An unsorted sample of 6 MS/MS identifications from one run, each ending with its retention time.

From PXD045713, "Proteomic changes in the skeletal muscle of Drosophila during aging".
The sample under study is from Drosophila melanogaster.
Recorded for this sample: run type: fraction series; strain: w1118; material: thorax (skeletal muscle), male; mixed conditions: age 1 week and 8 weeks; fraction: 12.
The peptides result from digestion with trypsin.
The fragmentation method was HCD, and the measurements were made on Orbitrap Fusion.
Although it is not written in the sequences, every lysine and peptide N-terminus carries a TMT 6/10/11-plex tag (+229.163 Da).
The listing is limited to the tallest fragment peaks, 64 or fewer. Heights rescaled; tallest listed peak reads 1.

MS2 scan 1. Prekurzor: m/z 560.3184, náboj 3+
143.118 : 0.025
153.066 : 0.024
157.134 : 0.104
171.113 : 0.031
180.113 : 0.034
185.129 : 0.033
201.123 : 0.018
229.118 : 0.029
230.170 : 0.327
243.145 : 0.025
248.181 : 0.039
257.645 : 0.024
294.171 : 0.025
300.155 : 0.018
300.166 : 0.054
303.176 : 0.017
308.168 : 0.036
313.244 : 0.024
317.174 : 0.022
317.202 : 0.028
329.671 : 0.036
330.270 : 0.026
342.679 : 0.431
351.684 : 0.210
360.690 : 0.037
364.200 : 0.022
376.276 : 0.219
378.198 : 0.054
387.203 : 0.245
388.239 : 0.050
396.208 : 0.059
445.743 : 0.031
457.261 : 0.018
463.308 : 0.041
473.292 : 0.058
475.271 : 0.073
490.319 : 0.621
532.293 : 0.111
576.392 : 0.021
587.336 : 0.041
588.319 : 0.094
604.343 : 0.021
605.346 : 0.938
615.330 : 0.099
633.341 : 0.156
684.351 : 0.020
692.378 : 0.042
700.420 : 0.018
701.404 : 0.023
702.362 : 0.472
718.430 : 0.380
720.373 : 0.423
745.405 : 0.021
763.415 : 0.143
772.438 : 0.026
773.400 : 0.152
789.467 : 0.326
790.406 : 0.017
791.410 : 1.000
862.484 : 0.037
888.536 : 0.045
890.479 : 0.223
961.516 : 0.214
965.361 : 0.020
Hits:
* SASGTSAVAIDNK [99%]
Fragment assignments: {"791.410": "b7+", "605.346": "y3+", "490.319": "y2+", "702.362": "b6-H2O+", "720.373": "b6+", "718.430": "y4+", "230.170": "whole tag", "789.467": "y5+", "890.479": "b8+", "376.276": "y1+", "961.516": "b9+", "633.341": "b5+", "773.400": "b7-H2O+", "763.415": "a7+", "532.293": "b4+", "157.134": "int. AI-CO", "615.330": "b5-H2O+", "588.319": "y3-NH3+", "475.271": "b3+", "473.292": "y2-NH3+", "388.239": "b2+", "888.536": "y6+", "692.378": "a6+", "587.336": "y3-H2O+", "862.484": "a8+", "185.129": "int. AI", "171.113": "int. AV", "229.118": "int. ID", "317.202": "b1+", "772.438": "y5-NH3+", "294.171": "y3-H2O++", "143.118": "int. AV-CO", "701.404": "y4-NH3+", "300.155": "int. AID", "700.420": "y4-H2O+", "457.261": "b3-H2O+", "201.123": "int. ID-CO", "303.176": "y3++"}
RT (min): 38.3

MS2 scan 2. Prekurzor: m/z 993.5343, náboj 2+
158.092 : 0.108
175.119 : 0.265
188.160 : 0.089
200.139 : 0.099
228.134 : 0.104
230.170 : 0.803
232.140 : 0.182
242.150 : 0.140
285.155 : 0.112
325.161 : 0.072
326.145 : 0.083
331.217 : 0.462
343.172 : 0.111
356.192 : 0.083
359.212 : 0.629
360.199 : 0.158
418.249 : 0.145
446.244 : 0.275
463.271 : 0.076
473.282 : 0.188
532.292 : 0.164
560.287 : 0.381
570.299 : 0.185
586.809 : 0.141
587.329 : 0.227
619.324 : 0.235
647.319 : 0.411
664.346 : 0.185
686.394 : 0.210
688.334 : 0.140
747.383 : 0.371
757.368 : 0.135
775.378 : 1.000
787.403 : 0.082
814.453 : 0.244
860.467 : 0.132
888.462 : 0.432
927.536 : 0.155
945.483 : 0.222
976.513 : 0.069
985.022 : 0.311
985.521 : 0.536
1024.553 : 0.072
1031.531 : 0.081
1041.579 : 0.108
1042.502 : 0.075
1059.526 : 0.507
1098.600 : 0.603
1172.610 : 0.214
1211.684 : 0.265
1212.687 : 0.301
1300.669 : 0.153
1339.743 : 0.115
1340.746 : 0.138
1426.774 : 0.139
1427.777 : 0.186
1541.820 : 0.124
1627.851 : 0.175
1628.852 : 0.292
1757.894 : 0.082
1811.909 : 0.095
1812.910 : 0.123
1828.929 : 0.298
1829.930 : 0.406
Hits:
* ESNSQIGNIQVNLQGR [99%]
Fragment assignments: {"775.378": "b5+", "230.170": "whole tag", "359.212": "b1+", "1098.600": "y10+", "985.521": "precursor-NH3++ 13C", "1059.526": "b8+", "331.217": "a1+", "888.462": "b6+", "647.319": "b4+", "560.287": "b3+", "747.383": "a5+", "985.022": "precursor-NH3++", "1212.687": "y11+ 13C", "1628.852": "y15+ 13C", "446.244": "b2+", "175.119": "y1+", "1211.684": "y11+", "814.453": "y7+", "619.324": "a4+", "587.329": "y5+", "945.483": "b7+", "1172.610": "b9+", "686.394": "y6+", "473.282": "y4+", "1427.777": "y13+ 13C", "570.299": "y5-NH3+", "232.140": "y2+", "1627.851": "y15+", "532.292": "a3+", "360.199": "y3+", "927.536": "y8+", "1300.669": "b10+", "418.249": "a2+", "242.150": "int. QI", "1426.774": "y13+", "1340.746": "y12+ 13C", "757.368": "b5-H2O+", "860.467": "a6+", "1339.743": "y12+", "285.155": "int. IGN", "343.172": "y3-NH3+", "158.092": "y1-NH3+", "1041.579": "y9+", "228.134": "int. NI", "200.139": "int. NI-CO", "356.192": "int. NIQ", "1031.531": "a8+", "1042.502": "b8-NH3+", "1024.553": "y9-NH3+"}
RT (min): 55.7

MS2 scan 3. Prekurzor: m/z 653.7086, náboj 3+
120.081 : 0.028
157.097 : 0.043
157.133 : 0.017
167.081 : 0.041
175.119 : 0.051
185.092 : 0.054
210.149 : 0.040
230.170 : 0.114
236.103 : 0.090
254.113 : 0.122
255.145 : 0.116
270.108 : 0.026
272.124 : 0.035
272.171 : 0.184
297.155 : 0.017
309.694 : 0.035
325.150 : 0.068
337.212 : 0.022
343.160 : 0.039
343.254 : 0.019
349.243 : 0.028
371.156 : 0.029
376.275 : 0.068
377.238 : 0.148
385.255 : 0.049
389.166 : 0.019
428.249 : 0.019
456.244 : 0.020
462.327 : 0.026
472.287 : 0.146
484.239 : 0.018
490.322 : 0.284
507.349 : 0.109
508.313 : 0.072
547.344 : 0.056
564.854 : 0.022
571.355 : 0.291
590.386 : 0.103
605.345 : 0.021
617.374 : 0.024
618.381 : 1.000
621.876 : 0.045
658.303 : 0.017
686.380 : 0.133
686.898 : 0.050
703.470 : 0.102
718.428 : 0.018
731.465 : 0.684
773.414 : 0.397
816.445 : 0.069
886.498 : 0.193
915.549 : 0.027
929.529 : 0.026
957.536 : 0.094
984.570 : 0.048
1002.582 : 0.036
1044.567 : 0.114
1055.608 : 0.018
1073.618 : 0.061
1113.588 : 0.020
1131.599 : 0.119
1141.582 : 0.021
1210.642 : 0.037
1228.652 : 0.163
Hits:
* FLQIPSSALSDVSIPR [99%]
Fragment assignments: {"618.381": "b3+", "731.465": "b4+", "773.414": "y7+", "571.355": "y5+", "490.322": "b2+", "886.498": "y8+", "272.171": "y2+", "1228.652": "y12+", "377.238": "b1+", "472.287": "y4+", "686.380": "y6+", "254.113": "int. PSS-H2O", "1131.599": "y11+", "255.145": "y2-NH3+", "230.170": "whole tag", "1044.567": "y10+", "590.386": "a3+", "703.470": "a4+", "957.536": "y9+", "1073.618": "b8+", "185.092": "int. PS", "175.119": "y1+", "385.255": "y3+", "984.570": "b7-H2O+", "157.097": "int. PS-CO", "167.081": "int. PS-H2O", "343.160": "int. PSSA", "1210.642": "y12-H2O+", "1002.582": "b7+", "272.124": "int. PSS", "120.081": "Imm-F", "349.243": "a1+", "915.549": "b6+", "462.327": "a2+", "456.244": "int. PSSAL", "1113.588": "y11-H2O+", "389.166": "int. SDVS", "1055.608": "b8-H2O+"}
RT (min): 123.0

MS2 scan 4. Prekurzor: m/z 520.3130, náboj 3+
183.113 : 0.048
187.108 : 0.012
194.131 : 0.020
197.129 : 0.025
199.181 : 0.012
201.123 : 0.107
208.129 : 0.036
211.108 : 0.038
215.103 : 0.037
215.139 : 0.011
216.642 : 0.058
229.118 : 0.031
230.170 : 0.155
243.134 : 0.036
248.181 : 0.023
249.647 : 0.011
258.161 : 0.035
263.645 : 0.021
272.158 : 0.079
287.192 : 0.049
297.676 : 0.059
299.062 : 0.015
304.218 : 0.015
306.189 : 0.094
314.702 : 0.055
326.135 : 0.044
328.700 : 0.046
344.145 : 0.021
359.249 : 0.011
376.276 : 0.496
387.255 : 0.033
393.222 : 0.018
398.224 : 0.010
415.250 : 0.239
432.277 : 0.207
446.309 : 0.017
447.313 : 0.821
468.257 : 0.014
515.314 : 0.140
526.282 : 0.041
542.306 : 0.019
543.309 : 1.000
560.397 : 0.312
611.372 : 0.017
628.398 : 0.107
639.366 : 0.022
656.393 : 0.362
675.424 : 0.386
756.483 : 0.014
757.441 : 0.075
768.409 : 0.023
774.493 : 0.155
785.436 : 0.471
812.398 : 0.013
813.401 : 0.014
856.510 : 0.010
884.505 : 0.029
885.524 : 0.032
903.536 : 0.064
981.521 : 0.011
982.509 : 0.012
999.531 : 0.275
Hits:
* GQQIEVDLAK [99%]
Fragment assignments: {"543.309": "b3+", "447.313": "y2+", "376.276": "y1+", "785.436": "b5+", "675.424": "y4+", "656.393": "b4+", "560.397": "y3+", "999.531": "b7+", "415.250": "b2+", "230.170": "whole tag", "774.493": "y5+", "515.314": "a3+", "628.398": "a4+", "201.123": "int. EV-CO", "757.441": "a5+", "903.536": "y6+", "287.192": "b1+", "326.135": "int. EVD-H2O", "526.282": "b3-NH3+", "211.108": "int. EV-H2O", "215.103": "int. VD", "243.134": "int. IE", "387.255": "a2+", "885.524": "y6-H2O+", "229.118": "int. EV", "884.505": "b6+", "768.409": "b5-NH3+", "639.366": "b4-NH3+", "344.145": "int. EVD", "756.483": "y5-H2O+", "187.108": "int. VD-CO", "982.509": "b7-NH3+", "981.521": "b7-H2O+", "359.249": "y1-NH3+", "215.139": "int. IE-CO", "398.224": "b2-NH3+", "856.510": "a6+"}
RT (min): 62.3

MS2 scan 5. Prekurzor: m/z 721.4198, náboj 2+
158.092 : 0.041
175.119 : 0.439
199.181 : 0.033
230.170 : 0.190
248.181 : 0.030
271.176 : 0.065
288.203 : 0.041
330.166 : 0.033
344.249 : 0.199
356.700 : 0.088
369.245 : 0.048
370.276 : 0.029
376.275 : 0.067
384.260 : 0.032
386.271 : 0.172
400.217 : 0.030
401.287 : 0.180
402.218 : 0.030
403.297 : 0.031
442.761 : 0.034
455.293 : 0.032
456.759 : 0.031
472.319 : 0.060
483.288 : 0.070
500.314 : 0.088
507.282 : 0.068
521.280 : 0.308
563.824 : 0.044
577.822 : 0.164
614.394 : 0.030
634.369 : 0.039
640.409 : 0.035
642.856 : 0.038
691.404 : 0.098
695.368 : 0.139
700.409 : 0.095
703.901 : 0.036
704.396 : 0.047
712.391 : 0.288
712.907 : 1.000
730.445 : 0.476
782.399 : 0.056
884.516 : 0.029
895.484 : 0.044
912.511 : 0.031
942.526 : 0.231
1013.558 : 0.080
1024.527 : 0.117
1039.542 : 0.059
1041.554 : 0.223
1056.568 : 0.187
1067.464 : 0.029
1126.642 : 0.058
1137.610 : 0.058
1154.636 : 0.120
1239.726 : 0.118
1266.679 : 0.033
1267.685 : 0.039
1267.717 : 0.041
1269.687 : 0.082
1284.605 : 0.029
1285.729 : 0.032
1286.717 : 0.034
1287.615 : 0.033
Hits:
* RNPDSLELIR [99%]
Fragment assignments: {"712.907": "precursor-NH3++", "730.445": "y6+", "175.119": "y1+", "521.280": "b7++", "712.391": "b4+", "942.526": "y8+", "1041.554": "b7+", "230.170": "whole tag", "1056.568": "y9+", "401.287": "y3+", "386.271": "b1+", "577.822": "b8++", "695.368": "b4-NH3+", "1154.636": "b8+", "1239.726": "a9+", "1024.527": "b7-NH3+", "500.314": "b2+", "1013.558": "a7+", "483.288": "b2-NH3+", "271.176": "y2-NH3+", "472.319": "a2+", "1039.542": "y9-NH3+", "1126.642": "a8+", "1137.610": "b8-NH3+", "782.399": "b5-NH3+", "895.484": "b6-NH3+", "1267.717": "b9+", "288.203": "y2+", "158.092": "y1-NH3+", "634.369": "b9++", "330.166": "int. SLE", "384.260": "y3-NH3+", "912.511": "b6+", "456.759": "b6++", "400.217": "b5++", "884.516": "a6+"}
RT (min): 43.6

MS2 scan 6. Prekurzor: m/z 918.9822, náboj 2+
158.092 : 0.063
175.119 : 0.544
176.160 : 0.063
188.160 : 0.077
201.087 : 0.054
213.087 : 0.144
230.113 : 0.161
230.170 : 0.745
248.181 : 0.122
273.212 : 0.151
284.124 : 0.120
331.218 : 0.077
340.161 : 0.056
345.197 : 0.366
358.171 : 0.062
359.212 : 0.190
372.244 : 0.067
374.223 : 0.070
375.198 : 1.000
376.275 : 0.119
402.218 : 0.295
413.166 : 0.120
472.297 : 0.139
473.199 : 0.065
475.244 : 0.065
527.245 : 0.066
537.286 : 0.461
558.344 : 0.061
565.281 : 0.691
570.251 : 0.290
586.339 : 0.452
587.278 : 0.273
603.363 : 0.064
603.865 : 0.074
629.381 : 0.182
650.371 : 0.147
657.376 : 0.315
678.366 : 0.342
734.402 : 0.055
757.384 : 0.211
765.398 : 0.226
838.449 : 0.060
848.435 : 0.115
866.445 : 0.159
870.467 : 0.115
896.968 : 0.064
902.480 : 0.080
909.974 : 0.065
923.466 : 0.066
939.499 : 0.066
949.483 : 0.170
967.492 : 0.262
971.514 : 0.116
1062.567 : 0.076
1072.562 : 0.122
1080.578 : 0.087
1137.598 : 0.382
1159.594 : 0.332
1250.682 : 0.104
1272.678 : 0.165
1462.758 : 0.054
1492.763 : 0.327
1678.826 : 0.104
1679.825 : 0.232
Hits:
* DGYISTTIGLPDAER [99%]
Fragment assignments: {"375.198": "y3+", "230.170": "whole tag", "565.281": "b3+", "175.119": "y1+", "537.286": "a3+", "1137.598": "b9+", "345.197": "b1+", "678.366": "b4+", "1159.594": "y11+", "1492.763": "y14+", "402.218": "b2+", "570.251": "y5-NH3+", "587.278": "y5+", "967.492": "b7+", "765.398": "b5+", "757.384": "y7+", "949.483": "b7-H2O+", "1272.678": "y12+", "866.445": "b6+", "650.371": "a4+", "213.087": "int. PD", "1072.562": "y10+", "284.124": "int. PDA", "413.166": "int. PDAE", "971.514": "y9+", "848.435": "b6-H2O+", "870.467": "y8+", "1250.682": "b10+", "1080.578": "b8+", "1062.567": "b8-H2O+", "374.223": "a2+", "939.499": "a7+", "473.199": "y4-NH3+", "909.974": "precursor-H2O++", "158.092": "y1-NH3+", "358.171": "y3-NH3+", "838.449": "a6+", "201.087": "int. AE", "1462.758": "b12+"}
RT (min): 74.9